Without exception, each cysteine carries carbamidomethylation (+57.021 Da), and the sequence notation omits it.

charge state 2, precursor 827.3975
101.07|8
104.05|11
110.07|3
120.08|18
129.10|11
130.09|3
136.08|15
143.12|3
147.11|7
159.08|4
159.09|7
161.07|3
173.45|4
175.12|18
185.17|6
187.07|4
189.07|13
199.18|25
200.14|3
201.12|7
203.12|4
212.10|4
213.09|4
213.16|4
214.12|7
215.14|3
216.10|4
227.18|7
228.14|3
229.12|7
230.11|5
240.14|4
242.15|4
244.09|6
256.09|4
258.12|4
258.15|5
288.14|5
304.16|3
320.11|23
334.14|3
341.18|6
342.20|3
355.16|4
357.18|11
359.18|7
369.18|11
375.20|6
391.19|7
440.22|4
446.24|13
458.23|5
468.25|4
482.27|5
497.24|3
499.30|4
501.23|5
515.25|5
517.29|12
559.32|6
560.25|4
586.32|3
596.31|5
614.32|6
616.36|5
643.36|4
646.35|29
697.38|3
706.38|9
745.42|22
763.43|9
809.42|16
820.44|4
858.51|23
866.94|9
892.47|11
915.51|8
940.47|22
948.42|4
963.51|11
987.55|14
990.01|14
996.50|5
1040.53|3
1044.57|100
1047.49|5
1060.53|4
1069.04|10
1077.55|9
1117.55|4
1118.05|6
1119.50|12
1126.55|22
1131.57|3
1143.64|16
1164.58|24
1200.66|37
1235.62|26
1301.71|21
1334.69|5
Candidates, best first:
- MGMVASNAEFVGWVR (confidence 99%)
Formula: C73H112N20O20S2
Precursor error: +0.1 ppm
Backbone bonds with an ion: 11 of 14
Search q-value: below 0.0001
Peaks accounted for:
1235.62 → y11
1164.58 → y10
320.11 → b3
175.12 → y1
120.08 → immonium F
189.07 → b2
1119.50 → b11-H2O
517.29 → y4
892.47 → y7
963.51 → y8
104.05 → immonium M
763.43 → y6
1077.55 → y9
159.09 → immonium W
359.18 → int GMVA
616.36 → y5
1334.69 → y12
288.14 → int GMV
258.15 → int VAS
1060.53 → y9-NH3
240.14 → int VAS-H2O
161.07 → a2

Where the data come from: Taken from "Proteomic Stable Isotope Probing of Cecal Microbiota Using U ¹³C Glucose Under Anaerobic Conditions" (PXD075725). Proteomic stable isotope probing was used to identify active members of mouse cecal microbiota that assimilate carbon from glucose. Cecal microbiota were incubated anaerobically in deoxygenated M9 medium with 100% U-13C glucose, and proteins were analysed by metaproteomics to measure 13C incorporation. Experimental condition: organism: mouse cecal microbiota; treatment: 100% U-13C glucose labelling; medium: deoxygenated M9 medium with 0.3 g/L sodium thioglycolate; setting: anaerobic incubation. Protease used: trypsin. Fragmentation by HCD; spectra measured on Orbitrap Fusion Lumos.